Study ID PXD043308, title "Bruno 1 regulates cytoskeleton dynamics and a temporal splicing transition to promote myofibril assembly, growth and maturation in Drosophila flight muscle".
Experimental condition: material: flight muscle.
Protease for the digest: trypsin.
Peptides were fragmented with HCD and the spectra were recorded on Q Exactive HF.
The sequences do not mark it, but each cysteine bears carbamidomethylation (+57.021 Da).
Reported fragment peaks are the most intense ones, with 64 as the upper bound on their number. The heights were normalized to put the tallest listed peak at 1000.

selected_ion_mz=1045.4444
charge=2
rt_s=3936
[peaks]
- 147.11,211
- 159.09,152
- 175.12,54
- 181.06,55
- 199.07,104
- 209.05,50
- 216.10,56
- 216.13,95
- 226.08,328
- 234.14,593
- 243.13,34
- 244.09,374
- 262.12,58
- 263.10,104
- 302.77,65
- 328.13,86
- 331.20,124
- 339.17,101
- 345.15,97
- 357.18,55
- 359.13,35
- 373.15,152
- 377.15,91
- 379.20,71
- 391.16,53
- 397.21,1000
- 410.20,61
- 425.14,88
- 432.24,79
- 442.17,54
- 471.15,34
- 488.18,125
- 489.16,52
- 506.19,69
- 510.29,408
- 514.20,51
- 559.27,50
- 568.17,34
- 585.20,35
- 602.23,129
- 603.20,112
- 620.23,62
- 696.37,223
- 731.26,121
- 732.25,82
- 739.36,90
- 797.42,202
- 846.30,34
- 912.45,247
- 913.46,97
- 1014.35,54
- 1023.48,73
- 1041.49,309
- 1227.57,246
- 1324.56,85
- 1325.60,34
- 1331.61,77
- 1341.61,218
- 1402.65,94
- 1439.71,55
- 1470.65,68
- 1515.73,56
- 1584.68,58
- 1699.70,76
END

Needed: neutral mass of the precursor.
2088.874 Da, found by subtracting 1.00728 from the m/z and multiplying the difference by 2.

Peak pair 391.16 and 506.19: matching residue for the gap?
The distance between the peaks is 115.03, which fits the residue mass of aspartate (D), 115.03.

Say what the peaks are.
147.11 = y1, 159.09 = imm. W, 216.10 = a2, 216.13 = y2-H2O, 226.08 = b2-H2O, 234.14 = y2, 244.09 = b2, 262.12 = internal NF, 263.10 = internal FD, 373.15 = b3-H2O, 377.15 = internal NFD, 379.20 = y3-H2O, 391.16 = b3, 397.21 = y3, 488.18 = b4-H2O, 489.16 = b4-NH3, 506.19 = b4, 510.29 = y4, 603.20 = b5-NH3, 620.23 = b5, 696.37 = y5, 731.26 = b6-H2O, 797.42 = y6, 846.30 = b7-NH3, 912.45 = y7, 1023.48 = y8-H2O, 1041.49 = y8, 1227.57 = y9, 1341.61 = y10, 1470.65 = y11

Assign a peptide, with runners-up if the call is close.
ENFDNENWEDTWIYSK (99%)
Looks chimeric with: ELNAFLADNSYISGYTPSK (2+), giving 243.13 = b2, 331.20 = y3, 357.18 = b3, 432.24 = y4, 739.36 = y7, 1331.61 = y12, 1402.65 = y13, 1515.73 = y14